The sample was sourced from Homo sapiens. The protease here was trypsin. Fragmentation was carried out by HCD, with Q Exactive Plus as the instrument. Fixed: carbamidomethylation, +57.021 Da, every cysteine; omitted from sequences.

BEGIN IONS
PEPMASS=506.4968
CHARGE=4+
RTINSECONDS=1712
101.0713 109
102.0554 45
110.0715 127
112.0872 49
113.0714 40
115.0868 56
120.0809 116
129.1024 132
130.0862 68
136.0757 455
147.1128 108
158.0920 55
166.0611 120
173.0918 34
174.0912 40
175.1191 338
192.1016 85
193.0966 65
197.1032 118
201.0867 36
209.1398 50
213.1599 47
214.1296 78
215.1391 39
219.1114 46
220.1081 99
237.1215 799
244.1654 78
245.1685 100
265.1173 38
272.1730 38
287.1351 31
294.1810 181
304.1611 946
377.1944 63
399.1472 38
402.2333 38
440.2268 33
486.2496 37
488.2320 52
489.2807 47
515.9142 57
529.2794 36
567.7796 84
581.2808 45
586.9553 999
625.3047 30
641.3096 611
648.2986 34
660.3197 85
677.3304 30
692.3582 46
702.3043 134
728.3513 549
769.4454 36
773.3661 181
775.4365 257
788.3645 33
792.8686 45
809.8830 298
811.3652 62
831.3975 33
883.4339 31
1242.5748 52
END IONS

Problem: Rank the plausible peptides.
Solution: {"TYGRPEGQYLRPGEDER": "99%"}

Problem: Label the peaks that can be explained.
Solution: y1 at 175.1191, y2 at 304.1611, y6 at 702.3043, y8++ at 486.2496, y9++ at 567.7796, y11++ at 660.3197, y13++ at 773.3661, y13+++ at 515.9142, y15+++ at 586.9553, y16+++ at 641.3096, b2 at 265.1173, y1-NH3 at 158.0920, y2-NH3 at 287.1351, a2 at 237.1215, internal-GR at 214.1296, internal-YGR at 377.1944, internal-PGED at 399.1472, internal-GRPE at 440.2268, Q immonium at 101.0713, E immonium at 102.0554, R-NH3 immonium at 112.0872, Y immonium at 136.0757